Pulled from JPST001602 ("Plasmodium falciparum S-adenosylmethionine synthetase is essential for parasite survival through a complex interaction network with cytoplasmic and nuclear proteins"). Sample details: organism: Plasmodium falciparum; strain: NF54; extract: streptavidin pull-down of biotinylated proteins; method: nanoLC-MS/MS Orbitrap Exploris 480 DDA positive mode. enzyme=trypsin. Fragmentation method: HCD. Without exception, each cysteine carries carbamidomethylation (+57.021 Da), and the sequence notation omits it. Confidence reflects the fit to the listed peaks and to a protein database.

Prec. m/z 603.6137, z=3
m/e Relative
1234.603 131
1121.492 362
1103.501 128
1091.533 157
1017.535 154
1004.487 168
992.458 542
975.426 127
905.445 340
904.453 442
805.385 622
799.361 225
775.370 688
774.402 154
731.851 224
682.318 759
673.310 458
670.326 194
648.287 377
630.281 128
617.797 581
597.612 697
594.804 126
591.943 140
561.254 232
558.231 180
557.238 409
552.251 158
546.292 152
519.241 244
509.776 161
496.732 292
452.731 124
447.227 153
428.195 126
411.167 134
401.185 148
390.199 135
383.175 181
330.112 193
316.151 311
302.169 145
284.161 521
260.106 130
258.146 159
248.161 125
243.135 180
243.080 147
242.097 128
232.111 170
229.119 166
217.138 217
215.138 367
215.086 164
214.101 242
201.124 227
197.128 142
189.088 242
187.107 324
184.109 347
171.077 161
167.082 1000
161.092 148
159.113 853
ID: QMSVELESEKEENEK
Posterior probability: 0.99
Not ruled out: none
PTMs: none
Elemental formula: C73H121N19O32S
Backbone bonds with an ion: 9 of 14
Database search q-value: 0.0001
Peak identities:
mz,ion
390.199,y3
519.241,y4
648.287,y5
992.458,y8
496.732,y8^2
1121.492,y9
561.254,y9^2
617.797,y10^2
682.318,y11^2
731.851,y12^2
775.370,y13^2
260.106,b2
258.146,y2-H2O
630.281,y5-H2O
975.426,y8-NH3
1103.501,y9-H2O
552.251,y9-H2O^2
673.310,y11-H2O^2
242.097,b2-H2O
243.080,b2-NH3
330.112,b3-NH3
428.195,b4-H2O
557.238,b5-H2O
558.231,b5-NH3
670.326,b6-H2O
799.361,b7-H2O
232.111,a2
597.612,precursor-H2O^3
159.113,SV-CO internal
187.107,SV internal
201.124,VE-CO internal
215.138,EL-CO internal
229.119,VE internal
243.135,EL internal
316.151,SVE internal